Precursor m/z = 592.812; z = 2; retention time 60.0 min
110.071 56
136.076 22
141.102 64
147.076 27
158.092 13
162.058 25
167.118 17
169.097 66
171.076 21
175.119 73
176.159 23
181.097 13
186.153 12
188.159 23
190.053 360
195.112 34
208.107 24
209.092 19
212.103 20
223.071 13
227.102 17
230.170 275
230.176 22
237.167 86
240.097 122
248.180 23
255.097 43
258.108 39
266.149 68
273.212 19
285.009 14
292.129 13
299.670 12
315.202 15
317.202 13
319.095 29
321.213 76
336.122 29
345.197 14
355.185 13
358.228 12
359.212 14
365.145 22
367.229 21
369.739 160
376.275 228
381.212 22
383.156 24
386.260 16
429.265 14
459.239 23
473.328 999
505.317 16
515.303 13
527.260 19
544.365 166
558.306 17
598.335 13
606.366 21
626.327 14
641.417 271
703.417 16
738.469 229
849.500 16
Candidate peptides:
  (ac)-M(ox)EQPPAPK(tmt) (0.99)
Theoretical neutral mass: 1183.6110 Da
Share of listed intensity explained: 78%
Bond coverage: 7 of 7
Organism: Sus scrofa
Measured neutral mass: 1183.609 Da
Annotation:
141.102 → int PA-28
162.058 → a(1)
167.118 → int PP-28
169.097 → int PA
190.053 → b(1)
195.112 → int PP
230.170 → whole tag
240.097 → int EQ-18
255.097 → b(2)-64
258.108 → int EQ
266.149 → int PPA
319.095 → b(2)
321.213 → y(4)(2+)
369.739 → y(5)(2+)
376.275 → y(1)
383.156 → b(3)-64
473.328 → y(2)
544.365 → y(3)
641.417 → y(4)
738.469 → y(5)
849.500 → y(6)-17

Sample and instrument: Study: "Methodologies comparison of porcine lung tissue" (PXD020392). The sample was prepared from Sus scrofa domesticus. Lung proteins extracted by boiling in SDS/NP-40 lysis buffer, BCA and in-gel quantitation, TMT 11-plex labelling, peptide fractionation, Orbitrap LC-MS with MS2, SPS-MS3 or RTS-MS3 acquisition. Recorded for this sample: material: lung tissue; tmt mix: control and hydrogen sulfide inhalation lung samples; fraction: fraction 4. Cleavage enzyme: trypsin. Spectra from Orbitrap Fusion Lumos, fragmentation method HCD.